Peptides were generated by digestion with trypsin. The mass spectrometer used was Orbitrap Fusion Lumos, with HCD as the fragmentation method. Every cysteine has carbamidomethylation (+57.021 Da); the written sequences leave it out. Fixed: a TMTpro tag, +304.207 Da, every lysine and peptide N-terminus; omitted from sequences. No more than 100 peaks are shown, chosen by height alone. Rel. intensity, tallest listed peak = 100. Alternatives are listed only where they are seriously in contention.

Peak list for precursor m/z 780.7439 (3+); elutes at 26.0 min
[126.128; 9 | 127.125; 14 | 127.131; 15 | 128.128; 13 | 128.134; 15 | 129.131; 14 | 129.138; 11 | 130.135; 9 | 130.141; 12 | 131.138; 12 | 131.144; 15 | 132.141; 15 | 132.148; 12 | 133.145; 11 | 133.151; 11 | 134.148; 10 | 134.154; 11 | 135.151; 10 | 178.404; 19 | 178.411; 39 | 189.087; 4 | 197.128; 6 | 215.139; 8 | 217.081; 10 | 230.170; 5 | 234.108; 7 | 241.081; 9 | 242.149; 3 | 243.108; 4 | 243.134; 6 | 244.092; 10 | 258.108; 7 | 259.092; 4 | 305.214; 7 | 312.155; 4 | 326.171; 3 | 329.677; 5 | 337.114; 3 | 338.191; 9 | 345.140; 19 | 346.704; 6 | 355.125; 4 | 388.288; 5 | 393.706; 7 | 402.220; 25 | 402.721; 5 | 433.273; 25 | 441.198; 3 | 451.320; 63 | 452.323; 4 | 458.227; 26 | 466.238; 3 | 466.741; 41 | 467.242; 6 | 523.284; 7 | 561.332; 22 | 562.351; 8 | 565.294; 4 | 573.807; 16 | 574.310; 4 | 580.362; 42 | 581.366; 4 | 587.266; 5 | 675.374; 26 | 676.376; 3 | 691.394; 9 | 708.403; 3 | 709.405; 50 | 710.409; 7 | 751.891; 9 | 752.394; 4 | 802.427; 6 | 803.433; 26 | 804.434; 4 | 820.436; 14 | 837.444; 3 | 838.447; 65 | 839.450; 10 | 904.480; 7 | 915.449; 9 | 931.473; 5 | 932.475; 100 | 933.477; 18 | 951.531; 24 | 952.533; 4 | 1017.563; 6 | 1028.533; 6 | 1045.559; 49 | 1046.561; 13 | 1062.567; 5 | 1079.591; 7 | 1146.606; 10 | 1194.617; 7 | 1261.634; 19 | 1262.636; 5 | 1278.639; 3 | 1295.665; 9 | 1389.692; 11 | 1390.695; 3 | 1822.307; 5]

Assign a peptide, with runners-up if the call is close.
1. QQNQEITDQLEEEK - very high, 99%

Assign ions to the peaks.
- reporter ion, 126.128
- reporter ion, 127.125
- reporter ion, 127.131
- reporter ion, 128.128
- reporter ion, 128.134
- reporter ion, 129.131
- reporter ion, 129.138
- reporter ion, 130.135
- reporter ion, 130.141
- reporter ion, 131.138
- reporter ion, 131.144
- reporter ion, 132.141
- reporter ion, 132.148
- reporter ion, 133.145
- reporter ion, 133.151
- reporter ion, 134.148
- reporter ion, 134.154
- reporter ion, 135.151
- internal TD-CO, 189.087
- internal IT-H2O, 197.128
- internal IT, 215.139
- internal TD, 217.081
- internal EE-H2O, 241.081
- internal QL, 242.149
- internal QN, 243.108
- internal EI, 243.134
- internal DQ, 244.092
- internal QE, 258.108
- internal EE, 259.092
- whole tag, 305.214
- internal TDQ, 345.140
- b1, 433.273
- y1, 451.320
- y1 iso1, 452.323
- internal ITDQ, 458.227
- b2, 561.332
- y2-H2O, 562.351
- y2, 580.362
- y2 iso1, 581.366
- b3, 675.374
- b3 iso1, 676.376
- y3-H2O, 691.394
- y3, 709.405
- y3 iso1, 710.409
- b4, 803.433
- b4 iso1, 804.434
- y4-H2O, 820.436
- y4, 838.447
- y4 iso1, 839.450
- a5, 904.480
- b5-NH3, 915.449
- b5, 932.475
- b5 iso1, 933.477
- y5, 951.531
- y5 iso1, 952.533
- a6, 1017.563
- b6-NH3, 1028.533
- b6, 1045.559
- b6 iso1, 1046.561
- y6-NH3, 1062.567
- y6, 1079.591
- b7, 1146.606
- y7, 1194.617
- b8, 1261.634
- b8 iso1, 1262.636
- y8-NH3, 1278.639
- y8, 1295.665
- b9, 1389.692
- b9 iso1, 1390.695

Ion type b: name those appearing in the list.
b1, b2, b3, b4, b5, b6, b7, b8 and b9.

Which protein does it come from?
Golgin subfamily A member 2 (GOLGA2, Q08379), residues 189 to 202.